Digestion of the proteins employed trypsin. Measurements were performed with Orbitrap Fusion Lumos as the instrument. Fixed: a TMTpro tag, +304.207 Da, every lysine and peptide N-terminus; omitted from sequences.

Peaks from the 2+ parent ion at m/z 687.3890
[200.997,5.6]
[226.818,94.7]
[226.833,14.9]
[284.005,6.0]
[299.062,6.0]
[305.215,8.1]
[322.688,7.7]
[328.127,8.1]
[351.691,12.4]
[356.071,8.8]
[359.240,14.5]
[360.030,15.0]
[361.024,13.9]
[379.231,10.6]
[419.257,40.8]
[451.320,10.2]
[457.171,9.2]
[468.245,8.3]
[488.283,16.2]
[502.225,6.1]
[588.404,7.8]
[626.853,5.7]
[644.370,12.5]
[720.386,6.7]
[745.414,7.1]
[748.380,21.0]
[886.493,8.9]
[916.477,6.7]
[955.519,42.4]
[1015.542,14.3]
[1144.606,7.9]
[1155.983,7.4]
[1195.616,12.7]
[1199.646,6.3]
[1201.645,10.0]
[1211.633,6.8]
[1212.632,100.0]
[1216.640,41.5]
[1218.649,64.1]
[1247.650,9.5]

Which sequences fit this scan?
NPQLEELAR
Confidence in the match: very high, 99%
Could also be: none close

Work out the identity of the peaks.
y3 (359.240); y4 (488.283); y8 (955.519); b1 (419.257); b3 (644.370); b5 (886.493); b6 (1015.542); b8 (1199.646); int PQLE (468.245); tag ion (305.215)

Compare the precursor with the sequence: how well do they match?
A theoretical m/z of 687.3890 puts the error at -0.1 ppm.